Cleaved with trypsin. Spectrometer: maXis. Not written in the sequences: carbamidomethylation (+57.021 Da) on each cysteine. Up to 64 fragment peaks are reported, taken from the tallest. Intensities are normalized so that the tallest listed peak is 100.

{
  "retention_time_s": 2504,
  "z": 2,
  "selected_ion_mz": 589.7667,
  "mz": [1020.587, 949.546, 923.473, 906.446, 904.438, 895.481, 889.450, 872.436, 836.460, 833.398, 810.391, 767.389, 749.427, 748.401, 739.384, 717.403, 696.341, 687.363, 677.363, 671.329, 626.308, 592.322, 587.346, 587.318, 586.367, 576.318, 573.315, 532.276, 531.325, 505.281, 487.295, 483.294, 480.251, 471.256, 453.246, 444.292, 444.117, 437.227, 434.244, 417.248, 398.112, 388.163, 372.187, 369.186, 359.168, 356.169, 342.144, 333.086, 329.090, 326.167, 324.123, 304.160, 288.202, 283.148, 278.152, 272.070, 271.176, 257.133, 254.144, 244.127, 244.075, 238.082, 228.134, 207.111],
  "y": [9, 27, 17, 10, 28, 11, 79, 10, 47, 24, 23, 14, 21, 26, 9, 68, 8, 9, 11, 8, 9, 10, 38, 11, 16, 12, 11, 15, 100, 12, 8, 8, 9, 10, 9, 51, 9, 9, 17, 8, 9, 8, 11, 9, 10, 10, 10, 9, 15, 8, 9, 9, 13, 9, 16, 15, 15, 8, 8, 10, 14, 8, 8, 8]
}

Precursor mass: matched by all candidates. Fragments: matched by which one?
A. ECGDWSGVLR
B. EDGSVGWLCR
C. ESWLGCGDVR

The peptide is ECGDWSGVLR (A). b and y ions matched: 5 for A, 0 for B and 0 for C.

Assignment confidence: very strong
Peak annotations:
  244.127 SGV internal
  271.176 y2-NH3
  272.070 b2-H2O
  288.202 y2
  329.090 b3-H2O
  333.086 CGD internal
  444.117 b4-H2O
  444.292 y4
  531.325 y5
  717.403 y6
  889.450 y8
Further peaks fit a co-eluting peptide: GVMITHGNLVATAAGVMK, 3+, precursor 590.65. Ions: y2 278.152, y4 434.244, y5 505.281, y6 576.318, y7 677.363, y8 748.401, b8 810.391, b9 923.473